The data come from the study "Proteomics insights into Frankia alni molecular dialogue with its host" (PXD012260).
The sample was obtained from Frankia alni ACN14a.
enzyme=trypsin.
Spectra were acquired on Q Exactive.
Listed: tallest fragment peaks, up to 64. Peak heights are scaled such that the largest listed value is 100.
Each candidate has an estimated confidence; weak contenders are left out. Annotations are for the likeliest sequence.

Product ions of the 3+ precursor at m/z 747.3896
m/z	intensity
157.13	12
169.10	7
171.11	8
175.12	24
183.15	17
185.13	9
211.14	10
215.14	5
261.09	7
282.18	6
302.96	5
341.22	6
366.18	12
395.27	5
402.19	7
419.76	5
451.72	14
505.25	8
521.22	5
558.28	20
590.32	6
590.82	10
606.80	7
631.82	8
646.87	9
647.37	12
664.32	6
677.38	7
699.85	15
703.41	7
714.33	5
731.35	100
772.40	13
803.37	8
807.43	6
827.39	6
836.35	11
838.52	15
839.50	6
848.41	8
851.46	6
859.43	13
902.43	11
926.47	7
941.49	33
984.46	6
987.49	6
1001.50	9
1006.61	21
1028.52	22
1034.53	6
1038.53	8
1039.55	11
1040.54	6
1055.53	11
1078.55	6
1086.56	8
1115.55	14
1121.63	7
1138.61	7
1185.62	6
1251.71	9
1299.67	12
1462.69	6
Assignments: 175.12 -> y1 +R, 521.22 -> y4 +C[Carbamidomethyl]GE, 731.35 -> y6 +PL, 366.18 -> y6^2, 941.49 -> y8 +PL, 1055.53 -> y9 +N, 1028.52 -> y18^2, 185.13 -> b2 +IA, 282.18 -> b3 +P, 987.49 -> b9, 1086.56 -> b10 +V, 1185.62 -> b11 +V, 1299.67 -> b12 +N, 157.13 -> a2, 169.10 -> AP internal, 183.15 -> PL-28 internal, 211.14 -> PL internal
Sequences that fit:
1. IAPTGDRFEVVNPLPLC[Carbamidomethyl]GER: 90%
Modified residues: carbamidomethylation on C17
Formula: C98H158N28O30S
Calculated mass: 2239.1419 Da
Precursor mass error: +2.2 ppm
Share of listed intensity explained: 43%
Cleavages seen: 9 of 19
Source protein: Leucine-binding protein domain-containing protein (FRAAL2995, Q0RLG5)
Organism: Frankia alni
Residues the ladder does not order: I1-A2, T4-E9, P13-L14, P15-L16, C17-E19